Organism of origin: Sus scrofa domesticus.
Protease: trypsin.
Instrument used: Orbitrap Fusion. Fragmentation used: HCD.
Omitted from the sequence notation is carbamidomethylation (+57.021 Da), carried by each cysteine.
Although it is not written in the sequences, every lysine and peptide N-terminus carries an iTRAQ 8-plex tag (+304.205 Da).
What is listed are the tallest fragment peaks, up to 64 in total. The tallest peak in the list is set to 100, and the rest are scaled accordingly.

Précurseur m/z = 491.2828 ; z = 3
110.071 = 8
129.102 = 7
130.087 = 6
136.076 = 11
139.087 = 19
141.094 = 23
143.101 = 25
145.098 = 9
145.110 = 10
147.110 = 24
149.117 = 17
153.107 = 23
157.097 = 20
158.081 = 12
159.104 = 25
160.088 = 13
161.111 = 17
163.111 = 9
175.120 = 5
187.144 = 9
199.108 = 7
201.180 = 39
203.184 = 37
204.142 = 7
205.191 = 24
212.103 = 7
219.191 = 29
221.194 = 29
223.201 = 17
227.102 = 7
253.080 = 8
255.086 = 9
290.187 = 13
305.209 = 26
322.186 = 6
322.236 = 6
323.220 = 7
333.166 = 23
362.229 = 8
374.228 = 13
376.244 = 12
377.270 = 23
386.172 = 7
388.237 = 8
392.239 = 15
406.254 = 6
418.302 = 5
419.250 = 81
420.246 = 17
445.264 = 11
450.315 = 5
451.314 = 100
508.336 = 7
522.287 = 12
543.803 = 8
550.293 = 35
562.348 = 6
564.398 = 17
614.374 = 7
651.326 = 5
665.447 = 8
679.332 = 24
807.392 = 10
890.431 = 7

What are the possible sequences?
NMEQTIK
Match probability: 98%
Alternative assignments: none close

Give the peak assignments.
451.314 -> y1; 564.398 -> y2; 665.447 -> y3; 419.250 -> b1; 550.293 -> b2; 679.332 -> b3; 807.392 -> b4; 890.431 -> b5-H2O; 305.209 -> cleaved tag

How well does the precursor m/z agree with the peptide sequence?
-4.1 ppm, based on a calculated m/z of 491.2848.

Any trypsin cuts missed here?
None present.